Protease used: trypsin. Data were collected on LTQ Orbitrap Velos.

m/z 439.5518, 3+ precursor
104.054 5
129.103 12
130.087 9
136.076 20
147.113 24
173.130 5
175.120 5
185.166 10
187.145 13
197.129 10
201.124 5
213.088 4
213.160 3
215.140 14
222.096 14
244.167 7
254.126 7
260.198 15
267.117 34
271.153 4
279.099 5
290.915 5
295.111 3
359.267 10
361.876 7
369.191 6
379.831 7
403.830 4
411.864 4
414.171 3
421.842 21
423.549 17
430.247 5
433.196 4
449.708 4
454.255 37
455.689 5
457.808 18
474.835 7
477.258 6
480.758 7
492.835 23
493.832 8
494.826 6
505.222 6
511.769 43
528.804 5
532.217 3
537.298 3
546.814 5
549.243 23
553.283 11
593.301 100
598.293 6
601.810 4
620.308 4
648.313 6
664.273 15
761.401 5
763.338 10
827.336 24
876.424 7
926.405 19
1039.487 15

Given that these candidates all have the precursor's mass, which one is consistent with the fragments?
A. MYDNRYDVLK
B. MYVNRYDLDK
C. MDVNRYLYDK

Answer: A
Per candidate, the matched b and y ions number 7 for A, 4 for B and 2 for C.

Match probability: 99%
Ion assignments: 593.301 is y9++, 511.769 is y8++, 454.255 is y7++, 267.117 is a2, 147.113 is y1, 549.243 is internal YDNR, 136.076 is immonium Y, 260.198 is y2, 129.103 is y1-H2O, 359.267 is y3, 130.087 is y1-NH3, 104.054 is immonium M, 295.111 is b2